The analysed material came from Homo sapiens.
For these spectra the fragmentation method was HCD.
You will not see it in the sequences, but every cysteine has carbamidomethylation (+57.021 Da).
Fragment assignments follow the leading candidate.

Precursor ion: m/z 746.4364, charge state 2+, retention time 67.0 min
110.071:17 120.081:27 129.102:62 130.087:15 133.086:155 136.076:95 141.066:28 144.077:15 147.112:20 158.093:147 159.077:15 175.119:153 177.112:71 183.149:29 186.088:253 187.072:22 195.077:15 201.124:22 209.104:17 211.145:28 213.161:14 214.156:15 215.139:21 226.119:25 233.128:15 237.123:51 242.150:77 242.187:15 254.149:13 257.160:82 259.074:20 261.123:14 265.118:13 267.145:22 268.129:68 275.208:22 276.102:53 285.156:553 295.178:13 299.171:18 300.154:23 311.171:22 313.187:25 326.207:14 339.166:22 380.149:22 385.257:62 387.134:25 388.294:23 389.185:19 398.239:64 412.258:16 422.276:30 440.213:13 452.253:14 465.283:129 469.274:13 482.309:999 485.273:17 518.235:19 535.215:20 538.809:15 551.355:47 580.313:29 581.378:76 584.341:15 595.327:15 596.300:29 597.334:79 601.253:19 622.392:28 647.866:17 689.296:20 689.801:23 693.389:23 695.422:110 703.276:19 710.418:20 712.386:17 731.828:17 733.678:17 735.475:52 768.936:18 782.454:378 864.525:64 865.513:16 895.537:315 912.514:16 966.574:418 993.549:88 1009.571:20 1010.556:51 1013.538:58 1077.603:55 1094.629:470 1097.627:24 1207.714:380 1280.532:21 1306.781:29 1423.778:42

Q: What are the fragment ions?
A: y1+ = 175.12, y3+ = 385.26, y4+ = 482.31, y5+ = 581.38, y6+ = 695.42, y7+ = 782.45, y8+ = 895.54, y9+ = 966.57, y10+ = 1094.63, y11+ = 1207.71, y12+ = 1306.78, b2+ = 186.09, b3+ = 285.16, b4+ = 398.24, b6+ = 597.33, b7+ = 710.42, b10+ = 1010.56, y4-NH3+ = 465.28, y10-NH3+ = 1077.60, y10-H2O++ = 538.81, b3-H2O+ = 267.15, b3-NH3+ = 268.13, b6-NH3+ = 580.31, b7-NH3+ = 693.39, a2+ = 158.09, a3+ = 257.16, PL-CO internal = 183.15, LS internal = 201.12, PL internal = 211.15, VL internal = 213.16, LQ-CO internal = 214.16, LQ internal = 242.15, NVP internal = 311.17, LQA internal = 313.19, AVLQ internal = 412.26

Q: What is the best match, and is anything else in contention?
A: {"NAVLQALSNVPPLR": "high"}

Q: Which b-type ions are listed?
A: b2, b3, b4, b6, b7 and b10.

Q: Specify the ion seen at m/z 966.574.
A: Peak m/z 966.574 -> y9+: the last 9 residues (ALSNVPPLR), charge 1+.

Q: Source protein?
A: Ubiquitin carboxyl-terminal hydrolase 39 (USP39, Q53GS9), residues 237 to 250.

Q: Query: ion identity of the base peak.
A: The ion y4+ accounts for m/z 482.309: the last 4 residues (PPLR), charge 1+.